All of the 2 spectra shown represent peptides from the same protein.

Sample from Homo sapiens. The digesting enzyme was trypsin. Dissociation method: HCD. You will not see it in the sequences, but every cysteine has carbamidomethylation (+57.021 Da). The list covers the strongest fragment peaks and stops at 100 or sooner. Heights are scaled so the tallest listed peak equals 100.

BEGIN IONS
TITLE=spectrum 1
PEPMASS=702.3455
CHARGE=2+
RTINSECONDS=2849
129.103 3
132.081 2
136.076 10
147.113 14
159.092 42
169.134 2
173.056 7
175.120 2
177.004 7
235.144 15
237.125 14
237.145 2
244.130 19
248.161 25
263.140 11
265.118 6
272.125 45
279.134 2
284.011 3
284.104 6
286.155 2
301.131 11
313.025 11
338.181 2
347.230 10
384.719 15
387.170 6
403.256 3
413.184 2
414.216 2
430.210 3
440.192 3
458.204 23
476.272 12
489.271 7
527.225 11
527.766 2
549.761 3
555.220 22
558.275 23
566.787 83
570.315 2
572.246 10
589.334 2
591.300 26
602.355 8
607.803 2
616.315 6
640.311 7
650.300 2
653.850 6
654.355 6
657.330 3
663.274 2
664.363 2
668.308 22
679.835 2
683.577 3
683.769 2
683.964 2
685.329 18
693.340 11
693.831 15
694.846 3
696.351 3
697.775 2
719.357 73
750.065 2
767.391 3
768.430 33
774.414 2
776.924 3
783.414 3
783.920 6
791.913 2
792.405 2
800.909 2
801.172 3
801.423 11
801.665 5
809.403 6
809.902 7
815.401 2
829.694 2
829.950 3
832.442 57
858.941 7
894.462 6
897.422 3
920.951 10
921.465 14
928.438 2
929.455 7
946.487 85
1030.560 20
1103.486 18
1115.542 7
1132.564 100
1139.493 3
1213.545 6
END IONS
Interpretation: DGVWNLQN(deam)EVTK
Chance of being right: 98%
Annotation:
- y9+, 1132.564
- y8+, 946.487
- y9++, 566.787
- y6+, 719.357
- y7+, 832.442
- b3+, 272.125
- immonium W, 159.092
- y5+, 591.300
- y2+, 248.161
- b4+, 458.204
- y9-NH3++, 558.275
- b6-NH3+, 668.308
- b5-NH3+, 555.220
- a3+, 244.130
- b6+, 685.329
- precursor-NH3++, 693.831
- y1+, 147.113
- y4+, 476.272
- int. WN, 301.131
- precursor-H2O++, 693.340
- y3+, 347.230
- b5+, 572.246
- y8-NH3+, 929.455
- y9-NH3+, 1115.542
- b2+, 173.056
- y10++, 616.315
- y1-H2O+, 129.103
- b10-NH3+, 1139.493
- a4+, 430.210
- b4-H2O+, 440.192
- int. WNL, 414.216
- int. VW, 286.155
- y10-NH3++, 607.803

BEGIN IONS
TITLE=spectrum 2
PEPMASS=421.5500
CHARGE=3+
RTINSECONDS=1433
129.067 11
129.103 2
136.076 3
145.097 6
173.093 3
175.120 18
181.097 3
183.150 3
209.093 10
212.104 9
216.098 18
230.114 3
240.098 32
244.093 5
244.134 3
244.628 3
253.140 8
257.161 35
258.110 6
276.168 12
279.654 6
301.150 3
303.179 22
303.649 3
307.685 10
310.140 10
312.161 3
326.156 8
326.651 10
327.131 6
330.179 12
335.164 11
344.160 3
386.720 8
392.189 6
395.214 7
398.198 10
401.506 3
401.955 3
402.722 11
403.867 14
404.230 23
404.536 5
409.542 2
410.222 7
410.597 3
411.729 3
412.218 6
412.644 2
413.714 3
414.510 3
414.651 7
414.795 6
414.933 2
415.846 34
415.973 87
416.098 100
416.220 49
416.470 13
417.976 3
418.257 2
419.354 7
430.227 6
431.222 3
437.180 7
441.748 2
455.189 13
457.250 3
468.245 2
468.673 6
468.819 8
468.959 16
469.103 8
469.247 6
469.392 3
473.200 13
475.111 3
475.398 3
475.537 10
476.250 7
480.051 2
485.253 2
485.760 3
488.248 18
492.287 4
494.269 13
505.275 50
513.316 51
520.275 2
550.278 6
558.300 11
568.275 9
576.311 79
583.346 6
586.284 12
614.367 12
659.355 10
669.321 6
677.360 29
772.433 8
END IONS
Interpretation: EQSQLTATQTR
Chance of being right: 99%
Annotation:
- y5+, 576.311
- y4+, 505.275
- b2-H2O+, 240.098
- y6+, 677.360
- y3+, 404.230
- y4-NH3+, 488.248
- y1+, 175.120
- b4+, 473.200
- b4-H2O+, 455.189
- y9-H2O++, 494.269
- y2+, 276.168
- b5+, 586.284
- y6-H2O++, 330.179
- y5-H2O+, 558.300
- y6-H2O+, 659.355
- b5-H2O+, 568.275
- y7-H2O+, 772.433
- y4++, 253.140
- y7-H2O++, 386.720
- b3-H2O+, 327.131
- y5-H2O++, 279.654
- b2+, 258.110
- b6-H2O+, 669.321
- y4-NH3++, 244.628
- int. QSQ, 344.160
- y4-H2O++, 244.134
- int. ATQ, 301.150
- a2+, 230.114

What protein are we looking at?
Pre-mRNA-processing-splicing factor 8 (PRPF8, Q6P2Q9).